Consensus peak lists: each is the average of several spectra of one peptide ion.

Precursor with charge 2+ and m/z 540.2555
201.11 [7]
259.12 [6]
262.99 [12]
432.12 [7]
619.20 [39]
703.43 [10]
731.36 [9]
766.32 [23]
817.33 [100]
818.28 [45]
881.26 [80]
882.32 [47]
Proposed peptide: VVDM(+15.99)EDISR
Reliability: very strong, 99%
Mods: oxidation on M4 | Elemental formula: C43H74N12O18S | Share of listed intensity explained: 51% | Order not fixed by the main ion series: E5-R9
Annotated peaks: 619.20 is y5; 766.32 is y6; 881.26 is y7; 432.12 is y7-H2O 2+; 882.32 is y7 M+1

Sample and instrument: Sample organism: Zea mays. Fragmentation mode: HCD. Low-resolution MS/MS; allow 0.5 m/z on fragment masses.